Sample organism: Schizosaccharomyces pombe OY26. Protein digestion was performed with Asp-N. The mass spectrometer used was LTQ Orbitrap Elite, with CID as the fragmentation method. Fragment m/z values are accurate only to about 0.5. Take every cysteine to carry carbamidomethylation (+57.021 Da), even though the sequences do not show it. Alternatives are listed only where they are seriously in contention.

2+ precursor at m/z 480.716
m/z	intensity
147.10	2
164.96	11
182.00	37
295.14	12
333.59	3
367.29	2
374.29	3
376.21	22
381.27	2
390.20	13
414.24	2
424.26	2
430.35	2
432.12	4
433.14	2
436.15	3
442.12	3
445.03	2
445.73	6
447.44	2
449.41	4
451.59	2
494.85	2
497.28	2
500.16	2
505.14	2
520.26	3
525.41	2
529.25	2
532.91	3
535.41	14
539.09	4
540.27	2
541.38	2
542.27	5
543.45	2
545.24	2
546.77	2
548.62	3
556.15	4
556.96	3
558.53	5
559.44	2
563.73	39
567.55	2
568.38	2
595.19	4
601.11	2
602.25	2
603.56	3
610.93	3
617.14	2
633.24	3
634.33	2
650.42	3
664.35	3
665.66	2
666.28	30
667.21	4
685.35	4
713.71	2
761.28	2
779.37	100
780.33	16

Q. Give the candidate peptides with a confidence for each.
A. DCRYAIY - confident

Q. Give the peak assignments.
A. 779.37 b6, 182.00 y1, 666.28 b5, 780.33 b6 iso1, 390.20 b6^2+, 295.14 y2, 164.96 y1-NH3, 432.12 b3, 595.19 b4, 667.21 b5 iso1, 685.35 y5

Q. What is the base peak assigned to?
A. The ion observed at m/z 779.37 is b6. It represents the first 6 residues (DCRYAI), charge 1+.

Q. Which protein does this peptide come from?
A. Cofilin (cof1, P78929), residues 61 to 67.

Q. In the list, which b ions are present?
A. b3, b4, b5 and b6.